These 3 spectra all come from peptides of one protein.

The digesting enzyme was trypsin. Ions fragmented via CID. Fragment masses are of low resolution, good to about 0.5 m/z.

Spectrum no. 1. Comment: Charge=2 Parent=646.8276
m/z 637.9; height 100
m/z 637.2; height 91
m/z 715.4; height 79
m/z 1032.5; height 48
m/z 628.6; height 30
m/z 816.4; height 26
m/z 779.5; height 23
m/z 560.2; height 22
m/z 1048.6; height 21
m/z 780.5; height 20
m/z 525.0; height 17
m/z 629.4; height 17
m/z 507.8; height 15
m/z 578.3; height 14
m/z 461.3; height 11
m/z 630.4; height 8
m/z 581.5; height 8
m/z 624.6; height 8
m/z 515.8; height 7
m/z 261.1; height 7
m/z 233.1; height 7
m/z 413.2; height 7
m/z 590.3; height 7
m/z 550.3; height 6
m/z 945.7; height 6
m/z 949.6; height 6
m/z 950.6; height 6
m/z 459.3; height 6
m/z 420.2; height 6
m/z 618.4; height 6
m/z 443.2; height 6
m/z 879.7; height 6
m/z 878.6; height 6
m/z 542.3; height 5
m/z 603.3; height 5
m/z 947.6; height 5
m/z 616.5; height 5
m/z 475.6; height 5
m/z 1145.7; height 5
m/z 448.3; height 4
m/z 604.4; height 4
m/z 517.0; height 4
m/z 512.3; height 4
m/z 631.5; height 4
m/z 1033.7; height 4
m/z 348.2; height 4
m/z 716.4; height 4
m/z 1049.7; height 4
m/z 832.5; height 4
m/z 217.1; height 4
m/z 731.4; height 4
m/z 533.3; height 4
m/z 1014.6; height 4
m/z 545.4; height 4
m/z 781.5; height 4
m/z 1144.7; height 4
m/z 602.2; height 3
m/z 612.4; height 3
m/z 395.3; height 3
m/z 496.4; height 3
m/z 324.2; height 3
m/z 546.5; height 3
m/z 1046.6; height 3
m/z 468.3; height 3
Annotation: 637.9 parent-H2O(2+), 715.4 y7, 1032.5 y10, 816.4 y8, 560.2 b5-H2O, 507.8 y10-H2O(2+), 578.3 b5, 261.1 b2, 233.1 a2, 590.3 y11(2+), 550.3 a5, 459.3 b4-H2O, 618.4 y6, 448.3 y4, 1033.7 y10 isotope, 348.2 b3, 716.4 y7 isotope, 1014.6 y10-H2O
Call: IFSETPGLDSAR
Estimated confidence: 99%
Close rivals: none in contention

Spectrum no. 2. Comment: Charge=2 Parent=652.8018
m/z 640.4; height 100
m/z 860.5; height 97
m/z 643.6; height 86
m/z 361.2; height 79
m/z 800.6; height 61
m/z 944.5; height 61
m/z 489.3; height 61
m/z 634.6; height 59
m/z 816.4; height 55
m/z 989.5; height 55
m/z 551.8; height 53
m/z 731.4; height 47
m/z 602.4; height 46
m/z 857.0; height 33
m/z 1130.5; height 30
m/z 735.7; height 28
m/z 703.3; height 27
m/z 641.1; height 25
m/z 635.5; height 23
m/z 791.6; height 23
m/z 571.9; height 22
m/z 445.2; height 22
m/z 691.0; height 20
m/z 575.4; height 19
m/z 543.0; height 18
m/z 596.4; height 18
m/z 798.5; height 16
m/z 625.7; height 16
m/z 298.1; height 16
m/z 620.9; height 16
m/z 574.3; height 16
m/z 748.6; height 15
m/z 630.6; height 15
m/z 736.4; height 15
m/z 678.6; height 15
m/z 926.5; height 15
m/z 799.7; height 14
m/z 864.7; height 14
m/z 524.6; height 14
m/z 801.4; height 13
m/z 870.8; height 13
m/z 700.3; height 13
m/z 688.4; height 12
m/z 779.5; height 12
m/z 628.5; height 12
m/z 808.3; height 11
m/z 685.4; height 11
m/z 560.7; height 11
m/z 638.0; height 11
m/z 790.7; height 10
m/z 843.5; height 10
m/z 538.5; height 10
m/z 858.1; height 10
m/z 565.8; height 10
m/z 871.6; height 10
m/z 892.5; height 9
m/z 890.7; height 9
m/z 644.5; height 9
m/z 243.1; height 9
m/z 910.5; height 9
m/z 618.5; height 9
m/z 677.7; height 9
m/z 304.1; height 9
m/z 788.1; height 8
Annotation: 860.5 y7, 643.6 parent-H2O(2+), 361.2 y3, 944.5 b8, 489.3 y4, 816.4 b7, 989.5 y8, 551.8 y9(2+), 731.4 y6, 602.4 y5, 1130.5 b10, 703.3 b6, 445.2 b4, 798.5 b7-H2O, 298.1 b3-H2O, 574.3 b5, 926.5 b8-H2O, 843.5 y7-NH3, 304.1 y2
Call: DSLEEELQGER
Estimated confidence: 99%
Close rivals: none in contention

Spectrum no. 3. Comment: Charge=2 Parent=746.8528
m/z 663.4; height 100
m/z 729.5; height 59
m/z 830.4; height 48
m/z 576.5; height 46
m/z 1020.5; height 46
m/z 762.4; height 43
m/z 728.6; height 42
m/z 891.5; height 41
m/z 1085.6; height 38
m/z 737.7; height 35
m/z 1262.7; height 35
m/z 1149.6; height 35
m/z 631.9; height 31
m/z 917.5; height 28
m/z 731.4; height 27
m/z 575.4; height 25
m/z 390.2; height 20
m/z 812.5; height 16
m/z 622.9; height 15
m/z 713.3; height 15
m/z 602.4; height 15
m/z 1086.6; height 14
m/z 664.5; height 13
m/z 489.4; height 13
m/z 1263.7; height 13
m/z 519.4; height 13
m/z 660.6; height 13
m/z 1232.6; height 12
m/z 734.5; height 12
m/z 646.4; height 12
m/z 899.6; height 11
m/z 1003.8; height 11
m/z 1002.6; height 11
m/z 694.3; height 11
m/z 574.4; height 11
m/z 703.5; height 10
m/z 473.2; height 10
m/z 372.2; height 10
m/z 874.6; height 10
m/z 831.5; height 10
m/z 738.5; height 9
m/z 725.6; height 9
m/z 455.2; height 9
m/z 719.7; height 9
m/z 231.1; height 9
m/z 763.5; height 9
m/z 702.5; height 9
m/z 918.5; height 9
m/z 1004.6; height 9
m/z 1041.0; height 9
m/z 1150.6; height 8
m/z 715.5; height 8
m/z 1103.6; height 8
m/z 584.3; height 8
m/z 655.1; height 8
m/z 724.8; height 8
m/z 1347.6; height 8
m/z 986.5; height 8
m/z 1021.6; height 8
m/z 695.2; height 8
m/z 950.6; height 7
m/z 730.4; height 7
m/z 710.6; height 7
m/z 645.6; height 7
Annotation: 663.4 y6, 830.4 b7, 576.5 y5, 1020.5 y9, 762.4 y7, 891.5 y8, 1085.6 b10-H2O, 737.7 parent-H2O(2+), 1262.7 y11, 1149.6 y10, 631.9 y11(2+), 917.5 b8, 731.4 b6, 575.4 y10(2+), 390.2 y3, 713.3 b6-H2O, 602.4 b5, 1086.6 b10-H2O isotope, 664.5 y6 isotope, 489.4 y4, 1263.7 y11 isotope, 1232.6 b11, 473.2 b4, 372.2 y3-H2O, 831.5 b7 isotope, 455.2 b4-H2O, 231.1 b2, 763.5 y7 isotope, 918.5 b8 isotope, 1150.6 y10 isotope, 1103.6 b10, 584.3 b5-H2O, 986.5 b9-H2O, 1021.6 y9 isotope
Call: TELEEEVSSVENK
Estimated confidence: 99%
Close rivals: none in contention

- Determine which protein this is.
  Uncharacterized protein (SAMN02745229_03345, A0A1M6CGR4, Butyrivibrio fibrisolvens).

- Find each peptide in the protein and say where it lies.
  DSLEEELQGER (63-73), TELEEEVSSVENK (415-427), IFSETPGLDSAR (464-475).

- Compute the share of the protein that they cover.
  Residues covered: 36; residues in the protein: 558; coverage: 6%.